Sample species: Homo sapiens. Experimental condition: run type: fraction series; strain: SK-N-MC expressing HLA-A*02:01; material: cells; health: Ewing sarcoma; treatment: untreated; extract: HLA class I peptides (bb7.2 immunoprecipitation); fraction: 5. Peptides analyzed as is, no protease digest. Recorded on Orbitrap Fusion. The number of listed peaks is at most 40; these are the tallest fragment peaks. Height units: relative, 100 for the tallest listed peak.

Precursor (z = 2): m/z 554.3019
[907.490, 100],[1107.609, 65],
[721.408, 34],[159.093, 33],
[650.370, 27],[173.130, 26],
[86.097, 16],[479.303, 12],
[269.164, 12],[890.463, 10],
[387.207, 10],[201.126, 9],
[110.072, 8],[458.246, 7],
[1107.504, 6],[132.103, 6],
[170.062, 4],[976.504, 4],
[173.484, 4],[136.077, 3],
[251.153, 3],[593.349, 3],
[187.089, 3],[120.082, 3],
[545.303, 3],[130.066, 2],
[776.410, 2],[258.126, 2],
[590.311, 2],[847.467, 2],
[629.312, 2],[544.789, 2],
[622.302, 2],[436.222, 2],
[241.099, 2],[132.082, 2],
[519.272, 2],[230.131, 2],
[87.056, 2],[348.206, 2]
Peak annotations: y1 +L (132.103), y2 +H (269.164), y4 +PL (479.303), y5 +N (593.349), y6 +G (650.370), y7 +A (721.408), y8 +W (907.490), b2 +SL (201.126), b3 +W (387.207), b4 +A (458.246), b6 +GN (629.312), b9 +PLH (976.504), y2-H2O (251.153), y8-NH3 (890.463), a2 (173.130), precursor-H2O^2+ (545.303), precursor (1107.609), internal WA-CO (230.131), internal WA (258.126), internal PLH (348.206), immonium L/I (86.097), immonium N (87.056), immonium H (110.072), immonium W (159.093)
Peptide call: SLWAGNPLHL (very strong, 99%)
PTMs: none | Monoisotopic mass: 1106.5873 Da | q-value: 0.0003 | Observed mass: 1106.589 Da | Stretches of unproven order: S1-L2, P7-L8